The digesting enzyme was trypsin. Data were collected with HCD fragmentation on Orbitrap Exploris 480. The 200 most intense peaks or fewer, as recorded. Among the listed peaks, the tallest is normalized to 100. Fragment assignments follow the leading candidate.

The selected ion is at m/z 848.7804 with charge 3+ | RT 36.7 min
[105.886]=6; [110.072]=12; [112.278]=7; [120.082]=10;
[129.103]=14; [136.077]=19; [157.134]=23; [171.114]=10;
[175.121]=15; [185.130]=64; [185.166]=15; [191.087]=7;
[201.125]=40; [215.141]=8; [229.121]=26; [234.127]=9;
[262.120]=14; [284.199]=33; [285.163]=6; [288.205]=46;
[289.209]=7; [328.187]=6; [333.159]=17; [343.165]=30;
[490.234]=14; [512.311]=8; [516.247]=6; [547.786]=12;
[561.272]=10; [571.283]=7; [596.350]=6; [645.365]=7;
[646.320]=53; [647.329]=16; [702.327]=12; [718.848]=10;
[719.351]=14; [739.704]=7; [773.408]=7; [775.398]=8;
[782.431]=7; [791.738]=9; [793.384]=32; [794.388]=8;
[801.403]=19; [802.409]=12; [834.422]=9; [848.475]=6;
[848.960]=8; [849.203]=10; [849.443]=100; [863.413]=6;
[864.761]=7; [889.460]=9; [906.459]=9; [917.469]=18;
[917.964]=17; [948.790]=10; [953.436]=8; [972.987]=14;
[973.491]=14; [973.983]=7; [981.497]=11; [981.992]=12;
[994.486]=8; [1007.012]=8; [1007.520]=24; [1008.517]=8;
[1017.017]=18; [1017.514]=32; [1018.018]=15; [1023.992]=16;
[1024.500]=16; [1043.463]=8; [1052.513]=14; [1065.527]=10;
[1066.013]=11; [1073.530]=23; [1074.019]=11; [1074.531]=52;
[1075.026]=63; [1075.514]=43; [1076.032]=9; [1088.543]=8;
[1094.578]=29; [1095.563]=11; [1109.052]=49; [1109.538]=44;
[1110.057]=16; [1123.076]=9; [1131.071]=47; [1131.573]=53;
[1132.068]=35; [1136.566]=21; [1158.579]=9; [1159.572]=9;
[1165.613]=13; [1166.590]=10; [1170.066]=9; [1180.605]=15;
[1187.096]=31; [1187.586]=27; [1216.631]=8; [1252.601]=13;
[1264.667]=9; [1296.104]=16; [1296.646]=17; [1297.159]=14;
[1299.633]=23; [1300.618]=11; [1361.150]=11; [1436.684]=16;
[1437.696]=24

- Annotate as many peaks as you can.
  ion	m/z
y1+ +R	175.121
y6+	646.320
y7+ +F	793.384
y9+ +TI	1007.520
y10+ +E	1136.566
y11+ +Y	1299.633
y12+ +H	1436.684
y12++	718.848
y13++ +L	775.398
y16++ +GNL	917.469
y17++ +Q	981.497
y18++ +A	1017.017
y19++ +D	1074.531
y20++ +L	1131.071
y21++ +V	1180.605
b2+ +LA	185.130
b3+ +V	284.199
b5+ +LD	512.311
y17-NH3++	972.987
y19-H2O++	1065.527
y19-NH3++	1066.013
a2+	157.134
internal-VLD	328.187
immonium H	110.072
immonium F	120.082
immonium Y	136.077
y6+ iso1	647.329
y12++ iso1	719.351
y7+ iso1	794.388
y16++ iso1	917.964
y17-NH3++ iso1	973.491
y17++ iso1	981.992
y9+ iso1	1008.517
y18++ iso1	1017.514
y18++ iso2	1018.018
y19++ iso1	1075.026
y20++ iso1	1131.573
y20++ iso2	1132.068
y12+ iso1	1437.696

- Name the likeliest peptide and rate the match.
  LAVLDAQGNLLHYETIFPTGSER (0.99)
Another precursor seems to contribute: DINFALESMGVAVEYSHHEVAPSQHEIDLR [z=4] - b2+ 229.121, y2+ 288.205, b3+ 343.165, b4+ 490.234, b5+ 561.272, y5+ 645.365, y11+ 1264.667